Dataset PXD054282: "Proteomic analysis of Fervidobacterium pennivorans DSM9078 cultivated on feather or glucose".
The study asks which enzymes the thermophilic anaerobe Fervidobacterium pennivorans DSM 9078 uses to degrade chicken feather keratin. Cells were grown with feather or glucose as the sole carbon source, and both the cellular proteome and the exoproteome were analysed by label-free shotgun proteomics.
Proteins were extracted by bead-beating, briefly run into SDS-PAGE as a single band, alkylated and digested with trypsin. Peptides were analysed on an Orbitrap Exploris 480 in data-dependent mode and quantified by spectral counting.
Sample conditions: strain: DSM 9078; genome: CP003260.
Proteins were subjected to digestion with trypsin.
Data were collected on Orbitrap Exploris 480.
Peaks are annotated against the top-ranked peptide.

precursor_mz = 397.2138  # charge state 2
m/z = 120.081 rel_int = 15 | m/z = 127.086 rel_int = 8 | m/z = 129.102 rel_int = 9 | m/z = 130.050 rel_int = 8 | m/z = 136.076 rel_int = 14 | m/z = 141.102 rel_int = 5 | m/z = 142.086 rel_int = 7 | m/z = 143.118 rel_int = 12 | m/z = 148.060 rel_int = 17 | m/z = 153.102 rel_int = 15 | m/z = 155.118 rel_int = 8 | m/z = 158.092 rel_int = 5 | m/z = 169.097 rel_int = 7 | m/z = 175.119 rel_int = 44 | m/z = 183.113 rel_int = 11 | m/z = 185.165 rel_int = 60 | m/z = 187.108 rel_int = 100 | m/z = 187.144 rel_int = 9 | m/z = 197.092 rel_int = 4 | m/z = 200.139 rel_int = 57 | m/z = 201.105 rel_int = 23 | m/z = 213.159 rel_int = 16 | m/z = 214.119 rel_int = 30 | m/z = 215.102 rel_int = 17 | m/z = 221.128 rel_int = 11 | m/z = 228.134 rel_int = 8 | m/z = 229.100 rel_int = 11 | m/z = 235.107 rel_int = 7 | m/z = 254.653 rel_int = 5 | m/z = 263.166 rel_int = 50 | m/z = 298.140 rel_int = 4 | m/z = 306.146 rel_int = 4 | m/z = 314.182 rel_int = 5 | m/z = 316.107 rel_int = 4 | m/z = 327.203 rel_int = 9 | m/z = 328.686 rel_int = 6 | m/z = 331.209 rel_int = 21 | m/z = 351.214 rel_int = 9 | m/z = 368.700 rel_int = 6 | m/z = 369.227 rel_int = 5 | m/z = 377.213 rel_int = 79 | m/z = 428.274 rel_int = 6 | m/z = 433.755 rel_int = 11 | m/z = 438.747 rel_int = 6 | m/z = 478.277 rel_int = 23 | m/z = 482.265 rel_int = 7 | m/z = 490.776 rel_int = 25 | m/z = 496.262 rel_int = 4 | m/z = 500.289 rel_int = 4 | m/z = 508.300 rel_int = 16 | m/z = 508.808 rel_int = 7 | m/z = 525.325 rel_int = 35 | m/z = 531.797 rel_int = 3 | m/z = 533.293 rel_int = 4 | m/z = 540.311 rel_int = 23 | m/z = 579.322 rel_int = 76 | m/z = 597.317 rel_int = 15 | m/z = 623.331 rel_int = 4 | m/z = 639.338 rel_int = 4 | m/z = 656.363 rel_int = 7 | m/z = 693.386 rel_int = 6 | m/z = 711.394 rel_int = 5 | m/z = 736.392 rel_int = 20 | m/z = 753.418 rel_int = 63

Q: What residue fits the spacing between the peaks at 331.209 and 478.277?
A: Observed difference: 147.068. Matching residue: phenylalanine (F). Residue mass: 147.068.

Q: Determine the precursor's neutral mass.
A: The neutral mass is 792.413 Da, from (m/z − 1.00728) × 2.

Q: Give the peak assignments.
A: 175.119 y1, 331.209 y3, 478.277 y4, 579.322 y5, 215.102 b2, 158.092 y1-NH3, 314.182 y3-NH3, 197.092 b2-H2O, 298.140 b3-H2O, 187.108 a2, 306.146 TFG internal, 120.081 immonium F

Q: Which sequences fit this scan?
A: DVTFGVR
Confidence in the match: 95%

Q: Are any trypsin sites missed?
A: No site was missed.

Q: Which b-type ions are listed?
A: b2.

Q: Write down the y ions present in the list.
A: y1, y3, y4 and y5.